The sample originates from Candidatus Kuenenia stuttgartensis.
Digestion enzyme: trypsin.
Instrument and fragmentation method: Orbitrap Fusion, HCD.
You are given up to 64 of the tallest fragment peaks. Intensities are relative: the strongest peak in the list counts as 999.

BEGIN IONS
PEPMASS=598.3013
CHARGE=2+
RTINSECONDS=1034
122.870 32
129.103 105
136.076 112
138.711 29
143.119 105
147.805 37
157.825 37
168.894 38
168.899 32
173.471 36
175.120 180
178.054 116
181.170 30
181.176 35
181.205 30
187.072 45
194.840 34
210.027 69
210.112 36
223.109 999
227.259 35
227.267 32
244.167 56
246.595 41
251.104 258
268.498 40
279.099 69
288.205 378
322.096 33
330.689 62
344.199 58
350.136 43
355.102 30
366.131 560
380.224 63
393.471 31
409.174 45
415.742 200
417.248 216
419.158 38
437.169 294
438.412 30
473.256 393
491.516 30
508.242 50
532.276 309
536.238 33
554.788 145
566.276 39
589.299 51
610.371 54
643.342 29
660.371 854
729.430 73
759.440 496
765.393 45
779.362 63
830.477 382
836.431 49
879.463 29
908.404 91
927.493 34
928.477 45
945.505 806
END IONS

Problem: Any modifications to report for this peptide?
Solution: No, none.

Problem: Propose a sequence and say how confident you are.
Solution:
  SYDAVKDEIR (confidence 99%)

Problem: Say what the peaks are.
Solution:
mz,ion
136.076,imm. Y
175.120,y1
187.072,internal DA
223.109,a2
251.104,b2
279.099,internal YD
288.205,y2
330.689,y5(2+)
350.136,internal YDA
366.131,b3
380.224,y6(2+)
409.174,a4
415.742,y7(2+)
417.248,y3
419.158,b4-H2O
437.169,b4
473.256,y8(2+)
508.242,a5
532.276,y4
536.238,b5
554.788,y9(2+)
589.299,parent-H2O(2+)
643.342,y5-NH3
660.371,y5
759.440,y6
779.362,b7
830.477,y7
908.404,b8
927.493,y8-H2O
928.477,y8-NH3
945.505,y8

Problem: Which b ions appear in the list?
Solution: b2, b3, b4, b5, b7 and b8.